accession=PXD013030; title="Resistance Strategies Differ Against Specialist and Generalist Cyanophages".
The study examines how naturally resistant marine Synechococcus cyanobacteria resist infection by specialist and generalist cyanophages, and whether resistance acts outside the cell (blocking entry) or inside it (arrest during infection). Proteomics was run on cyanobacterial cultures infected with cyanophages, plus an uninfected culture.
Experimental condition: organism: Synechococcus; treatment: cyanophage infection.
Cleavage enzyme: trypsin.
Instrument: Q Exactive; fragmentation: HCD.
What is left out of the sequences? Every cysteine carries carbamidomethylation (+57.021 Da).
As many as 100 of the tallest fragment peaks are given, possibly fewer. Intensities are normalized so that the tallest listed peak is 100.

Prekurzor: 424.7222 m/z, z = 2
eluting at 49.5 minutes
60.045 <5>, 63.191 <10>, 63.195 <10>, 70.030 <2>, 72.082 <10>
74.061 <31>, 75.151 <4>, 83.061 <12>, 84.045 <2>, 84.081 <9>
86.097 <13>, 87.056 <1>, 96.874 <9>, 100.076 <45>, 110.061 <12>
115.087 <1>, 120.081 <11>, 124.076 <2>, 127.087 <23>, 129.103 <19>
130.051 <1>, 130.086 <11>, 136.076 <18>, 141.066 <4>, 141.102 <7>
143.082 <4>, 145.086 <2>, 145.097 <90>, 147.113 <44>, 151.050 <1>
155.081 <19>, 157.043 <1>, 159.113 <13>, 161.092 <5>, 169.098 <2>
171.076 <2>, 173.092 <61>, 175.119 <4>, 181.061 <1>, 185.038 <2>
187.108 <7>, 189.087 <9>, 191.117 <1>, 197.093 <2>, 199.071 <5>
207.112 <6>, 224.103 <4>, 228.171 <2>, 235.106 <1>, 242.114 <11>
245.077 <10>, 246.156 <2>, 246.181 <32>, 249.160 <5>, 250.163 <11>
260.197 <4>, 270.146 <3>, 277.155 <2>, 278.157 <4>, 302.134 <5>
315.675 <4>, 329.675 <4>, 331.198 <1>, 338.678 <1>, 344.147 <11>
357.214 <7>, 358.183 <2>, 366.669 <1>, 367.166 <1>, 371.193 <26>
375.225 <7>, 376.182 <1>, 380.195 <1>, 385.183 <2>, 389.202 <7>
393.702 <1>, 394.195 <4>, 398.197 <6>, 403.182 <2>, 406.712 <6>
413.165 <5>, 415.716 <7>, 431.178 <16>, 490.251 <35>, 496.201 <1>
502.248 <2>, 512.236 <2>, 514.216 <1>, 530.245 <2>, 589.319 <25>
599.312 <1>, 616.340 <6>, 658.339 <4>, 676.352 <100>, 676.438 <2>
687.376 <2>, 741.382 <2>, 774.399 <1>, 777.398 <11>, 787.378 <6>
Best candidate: ATSVDEVK
Match confidence: very high, 99%
Modified residues: none
Molecular formula: C35H61N9O15
Calculated mass: 847.4287 Da
Precursor mass error: +1.3 ppm
Bonds covered: 7 of 7
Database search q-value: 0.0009
Measured neutral mass: 847.430 Da
Stretches of unproven order: none
Assignments: 60.045 (imm. S) | 72.082 (imm. V) | 74.061 (imm. T) | 84.045 (imm. E-H2O) | 84.081 (imm. K-NH3) | 129.103 (y1-H2O) | 130.086 (y1-NH3) | 145.097 (a2) | 147.113 (y1) | 155.081 (b2-H2O) | 159.113 (internal SV-CO) | 161.092 (internal TS-CO) | 169.098 (internal SV-H2O) | 171.076 (internal TS-H2O) | 173.092 (b2) | 187.108 (internal SV) | 189.087 (internal TS) | 228.171 (y2-H2O) | 242.114 (b3-H2O) | 245.077 (internal DE) | 246.181 (y2) | 302.134 (internal SVD) | 329.675 (y6-H2O 2+) | 338.678 (y6 2+) | 344.147 (internal VDE) | 357.214 (y3-H2O) | 375.225 (y3) | 380.195 (y7-H2O 2+) | 389.202 (y7 2+) | 403.182 (internal TSVD) | 415.716 (precursor-H2O 2+) | 431.178 (internal SVDE) | 490.251 (y4) | 589.319 (y5) | 658.339 (y6-H2O) | 676.352 (y6) | 777.398 (y7)